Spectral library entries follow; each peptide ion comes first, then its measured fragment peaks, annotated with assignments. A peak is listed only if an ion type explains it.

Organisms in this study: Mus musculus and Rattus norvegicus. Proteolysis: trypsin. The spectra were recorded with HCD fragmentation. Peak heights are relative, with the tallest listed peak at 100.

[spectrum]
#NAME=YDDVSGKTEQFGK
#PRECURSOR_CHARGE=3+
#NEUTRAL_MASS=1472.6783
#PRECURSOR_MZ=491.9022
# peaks
101.072 3 <immonium Q>; 102.056 3 <immonium E>; 120.082 13 <immonium F>; 129.103 33 <y1-H2O>; 130.087 7 <y1-NH3>; 136.076 100 <immonium Y>; 147.114 6 <y1>; 186.125 5 <y2-H2O>; 187.109 19 <y2-NH3>; 204.135 12 <y2>
215.104 4 <int(DV)>; 231.062 7 <int(DD)>; 251.104 9 <a2>; 273.157 3 <int(SGK)>; 279.100 8 <b2>; 351.203 9 <y3>; 394.128 5 <b3>; 447.739 3 <y8++>; 462.238 7 <y4-NH3>; 479.268 4 <y4>
482.250 3 <y9-H2O++>; 540.788 4 <y10++>; 590.291 3 <y5-H2O>; 598.300 7 <y11++>; 608.307 4 <y5>; 655.812 11 <y12++>; 709.350 15 <y6>; 837.452 3 <y7>; 894.471 9 <y8>; 981.499 14 <y9>
How sure: almost certain, 99%

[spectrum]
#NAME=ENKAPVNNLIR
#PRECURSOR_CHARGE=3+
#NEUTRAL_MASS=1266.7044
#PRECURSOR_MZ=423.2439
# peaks
102.056 8 <a1>; 158.093 7 <y1-NH3>; 169.098 4 <int(AP)>; 169.134 16 <int(PV-CO)>; 175.120 58 <y1>; 197.130 6 <int(PV)>; 200.141 9 <int(KA)>; 226.084 10 <b2-H2O>; 229.094 9 <int(NN)>; 271.178 10 <y2-NH3>
288.204 56 <y2>; 311.173 8 <b6-H2O++>; 342.180 8 <int(NNL)>; 354.179 14 <b3-H2O>; 401.289 26 <y3>; 425.216 100 <b4-H2O>; 443.228 20 <b4>; 498.304 10 <y4-NH3>; 515.332 49 <y4>; 522.270 36 <b5-H2O>
540.283 6 <b5>; 612.347 35 <y5-NH3>; 621.338 12 <b6-H2O>; 629.375 67 <y5>; 728.444 6 <y6>; 825.499 12 <y7>
How sure: almost certain, 99%

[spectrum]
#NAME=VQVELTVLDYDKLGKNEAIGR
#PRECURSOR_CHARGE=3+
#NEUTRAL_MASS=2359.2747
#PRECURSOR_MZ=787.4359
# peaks
136.076 39 <immonium Y>; 173.129 11 <int(TV-CO)>; 175.120 19 <y1>; 183.114 13 <int(TV-H2O)>; 200.140 12 <a2>; 201.124 25 <int(TV)>; 211.109 28 <b2-NH3>; 228.135 100 <b2>; 229.119 21 <int(VE)>; 232.141 10 <y2>
327.205 15 <b3>; 328.191 11 <int(VLD)>; 357.216 14 <int(DKL)>; 659.350 13 <y6>; 682.374 21 <y12++>; 739.884 15 <y13++>; 796.434 35 <y14++>; 844.468 34 <y8>; 896.488 48 <y16++>; 953.032 29 <y17++>
957.555 25 <y9>; 1008.553 9 <b18++>; 1017.555 46 <y18++>; 1067.084 72 <y19++>; 1085.635 16 <y10>; 1200.663 9 <y11>; 1363.722 12 <y12>; 1478.772 11 <y13>; 1591.858 11 <y14>
How sure: almost certain, 99%

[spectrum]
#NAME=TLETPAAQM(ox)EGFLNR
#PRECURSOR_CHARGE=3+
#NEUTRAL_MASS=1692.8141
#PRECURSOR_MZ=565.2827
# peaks
101.072 14 <immonium Q>; 102.056 5 <immonium E>; 120.081 25 <immonium F>; 141.103 8 <int(PA-CO)>; 159.077 5 <int(EG-CO)>; 169.098 14 <int(PA)>; 175.120 22 <y1>; 187.073 4 <int(EG)>; 187.145 100 <a2>; 197.130 4 <b2-H2O>
215.140 29 <b2>; 240.135 10 <int(PAA)>; 243.135 5 <int(LE)>; 259.076 5 <int(M(ox)E-H2O)>; 277.086 4 <int(M(ox)E)>; 289.164 10 <y2>; 344.184 6 <b3>; 368.193 9 <y6++>; 402.250 12 <y3>; 445.228 6 <b4>
496.732 4 <y8-H2O++>; 549.319 9 <y4>; 593.306 6 <y11-CH4SO++>; 595.319 4 <b6-H2O>; 606.339 43 <y5>; 613.321 4 <b6>; 625.305 12 <y11++>; 735.380 28 <y6>; 818.418 15 <y7-CH4SO>; 882.422 10 <y7>
How sure: almost certain, 99%

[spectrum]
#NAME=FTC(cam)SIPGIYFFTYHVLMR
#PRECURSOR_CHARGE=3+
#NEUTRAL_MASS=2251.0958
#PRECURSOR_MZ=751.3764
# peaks
110.072 9 <immonium H>; 120.082 100 <immonium F>; 133.044 40 <immonium C(cam)>; 136.076 44 <immonium Y>; 155.082 84 <int(PG)>; 173.129 10 <int(SI-CO)>; 175.119 27 <y1>; 201.125 8 <int(SI)>; 220.077 8 <int(C(cam)S-CO)>; 221.129 48 <a2>
230.059 17 <int(C(cam)S-H2O)>; 231.114 10 <b2-H2O>; 248.071 22 <int(C(cam)S)>; 249.124 46 <b2>; 262.088 10 <int(TC(cam))>; 268.167 80 <int(IPG)>; 283.145 9 <int(YF-CO)>; 311.141 11 <int(YF)>; 331.108 16 <int(TC(cam)S-H2O)>; 334.178 7 <int(GIY)>
343.145 31 <int(C(cam)SI-H2O)>; 349.119 7 <int(TC(cam)S)>; 361.154 11 <int(C(cam)SI)>; 391.145 19 <b3-H2O>; 409.157 7 <b3>; 419.246 19 <y3>; 431.230 26 <int(PGIY)>; 478.175 20 <b4-H2O>; 496.189 9 <b4>; 518.312 16 <y4>
533.782 9 <y8++>; 578.304 16 <int(PGIYF)>; 655.372 32 <y5>; 688.844 13 <y10++>; 689.349 15 <y10++ isotope>; 818.437 33 <y6>; 822.427 48 <y13++>; 822.927 62 <y13++ isotope>; 919.485 54 <y7>; 1066.553 70 <y8>
1213.624 54 <y9>; 1376.691 43 <y10>
How sure: almost certain, 99%

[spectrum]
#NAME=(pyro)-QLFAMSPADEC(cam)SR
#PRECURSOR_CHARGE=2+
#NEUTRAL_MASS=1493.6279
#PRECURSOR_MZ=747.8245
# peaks
101.072 2 <immonium Q>; 102.056 2 <immonium E>; 104.053 5 <immonium M>; 120.082 81 <immonium F>; 175.090 3 <int(AM-CO)>; 175.120 7 <y1>; 191.118 3 <int(FA-CO)>; 197.129 3 <a2>; 203.086 4 <int(AM)>; 219.081 8 <int(MS)>
219.113 5 <int(FA)>; 262.151 2 <y2>; 272.109 2 <int(AMS-H2O)>; 284.125 2 <int(PAD)>; 290.118 6 <int(AMS)>; 344.200 17 <a3>; 371.158 2 <int(SPAD)>; 372.193 100 <b3>; 415.235 7 <a4>; 417.676 13 <y7++>
422.182 9 <y3>; 443.231 68 <b4>; 452.187 3 <y8-H2O++>; 533.218 3 <y4-H2O>; 551.225 25 <y4>; 574.275 2 <b5>; 666.255 11 <y5>; 737.291 7 <y6>; 817.314 5 <y7-NH3>; 834.343 99 <y7>
903.365 4 <y8-H2O>; 921.375 78 <y8>; 1034.401 5 <y9-H2O>; 1052.417 25 <y9>
How sure: almost certain, 99%